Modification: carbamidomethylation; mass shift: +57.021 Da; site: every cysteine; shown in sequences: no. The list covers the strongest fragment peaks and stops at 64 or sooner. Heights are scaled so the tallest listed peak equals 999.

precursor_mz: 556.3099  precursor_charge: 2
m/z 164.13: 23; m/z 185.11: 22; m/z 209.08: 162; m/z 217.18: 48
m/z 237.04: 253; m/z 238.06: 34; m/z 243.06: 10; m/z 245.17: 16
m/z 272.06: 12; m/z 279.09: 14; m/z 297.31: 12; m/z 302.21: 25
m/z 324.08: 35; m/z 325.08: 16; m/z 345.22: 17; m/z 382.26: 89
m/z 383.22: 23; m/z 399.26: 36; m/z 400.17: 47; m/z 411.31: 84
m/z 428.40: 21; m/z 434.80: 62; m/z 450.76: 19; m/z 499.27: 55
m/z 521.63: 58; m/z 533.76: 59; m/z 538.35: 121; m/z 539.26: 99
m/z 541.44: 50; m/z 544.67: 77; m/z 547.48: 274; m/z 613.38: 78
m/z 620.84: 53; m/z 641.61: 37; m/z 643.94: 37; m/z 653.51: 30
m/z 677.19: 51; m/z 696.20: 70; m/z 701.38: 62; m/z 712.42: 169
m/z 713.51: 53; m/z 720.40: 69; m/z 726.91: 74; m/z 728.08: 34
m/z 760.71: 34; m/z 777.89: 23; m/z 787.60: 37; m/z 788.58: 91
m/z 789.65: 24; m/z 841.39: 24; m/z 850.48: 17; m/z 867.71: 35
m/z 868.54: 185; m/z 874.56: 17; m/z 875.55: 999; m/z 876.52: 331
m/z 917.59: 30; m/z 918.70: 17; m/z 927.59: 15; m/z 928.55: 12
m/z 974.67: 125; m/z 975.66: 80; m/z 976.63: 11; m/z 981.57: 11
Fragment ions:
185.11  y1
411.31  y3
613.38  y5
712.42  y6
875.55  y7
974.67  y8
237.04  b2
400.17  b3
499.27  b4
701.38  b6
382.26  b3-H2O
209.08  a2
547.48  precursor-H2O(2+)
713.51  y6 isotope
876.52  y7 isotope
975.66  y8 isotope
Proposed peptide: HVYVSDLLR(+10.01) (0.99)
PTMs: a heavy SILAC label on R9; Chemical formula: C44[13C]6H80N10[15N]4O14; Calculated monoisotopic mass: 1110.6061 Da; Mass error: -0.8 ppm; From protein: phosphoglycerate mutase (2,3-diphosphoglycerate-dependent) (NWMN_0367, A0A0H3K6X8); Species: Staphylococcus aureus; Measured neutral mass: 1110.605 Da; Stretches of unproven order: S5-D6

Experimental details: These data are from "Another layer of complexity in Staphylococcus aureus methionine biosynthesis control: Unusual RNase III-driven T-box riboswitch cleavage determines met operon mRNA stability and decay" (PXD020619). The sample analysed here came from Staphylococcus aureus subsp. aureus str. Newman. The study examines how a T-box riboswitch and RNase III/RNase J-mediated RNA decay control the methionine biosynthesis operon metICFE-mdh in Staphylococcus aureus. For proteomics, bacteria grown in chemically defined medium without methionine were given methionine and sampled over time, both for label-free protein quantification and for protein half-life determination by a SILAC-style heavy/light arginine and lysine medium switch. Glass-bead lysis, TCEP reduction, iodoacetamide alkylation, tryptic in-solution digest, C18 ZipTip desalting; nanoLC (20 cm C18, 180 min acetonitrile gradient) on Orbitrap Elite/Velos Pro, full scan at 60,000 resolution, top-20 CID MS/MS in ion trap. Experimental condition: strain: Newman; material: cells; medium: chemically defined medium without methionine; treatment: methionine addition after methionine deprivation; dose: 10 mM methionine. Proteins were subjected to digestion with trypsin. Fragment m/z values are accurate only to about 0.5.